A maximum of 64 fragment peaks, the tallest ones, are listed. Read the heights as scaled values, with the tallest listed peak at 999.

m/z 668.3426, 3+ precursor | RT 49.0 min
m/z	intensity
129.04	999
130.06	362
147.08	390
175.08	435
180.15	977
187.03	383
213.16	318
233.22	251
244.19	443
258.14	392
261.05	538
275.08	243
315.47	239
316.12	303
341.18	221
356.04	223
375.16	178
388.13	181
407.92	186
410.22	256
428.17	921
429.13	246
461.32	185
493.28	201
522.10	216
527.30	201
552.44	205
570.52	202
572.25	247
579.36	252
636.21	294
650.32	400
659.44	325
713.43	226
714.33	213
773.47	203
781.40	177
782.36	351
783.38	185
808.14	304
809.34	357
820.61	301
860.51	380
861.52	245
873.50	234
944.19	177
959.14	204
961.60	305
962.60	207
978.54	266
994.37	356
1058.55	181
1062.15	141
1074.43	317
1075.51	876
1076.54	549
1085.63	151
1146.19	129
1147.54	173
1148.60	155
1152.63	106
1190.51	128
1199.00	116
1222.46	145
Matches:
#1 KEMGLGDDNDDLKALIQK, probability 99%
Modified residues: none
Chemical formula: C84H143N23O31S
Monoisotopic mass: 2002.0041 Da
Intensity explained: 32%
Cleavages seen: 9 of 17
Neutral mass: 2002.006 Da
Residues whose order the peaks leave open: K1-E2, G4-D8, N9-D10, L12-K13, A14-L15
Annotation: 129.04 = y1-H2O+ | 147.08 = y1+ | 258.14 = b2+ | 275.08 = y2+ | 388.13 = y3+ | 428.17 = b4-H2O+ | 429.13 = b4-H2O+ isotope | 570.52 = y10-H2O++ | 572.25 = y5+ | 579.36 = y10++ | 808.14 = y15++ | 873.50 = y16++ | 1075.51 = b10+ | 1076.54 = b10+ isotope | 1190.51 = b11+

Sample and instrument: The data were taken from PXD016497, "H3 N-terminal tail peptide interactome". The sample analysed here came from Xenopus laevis. Sample conditions: material: egg extract; extract: biotinylated H3.3 N-terminal tail peptide pull-down, streptavidin beads. The enzyme used for digestion was trypsin. Spectra were recorded on Orbitrap Fusion using HCD fragmentation. The fragment scans are low resolution (about ±0.5 m/z).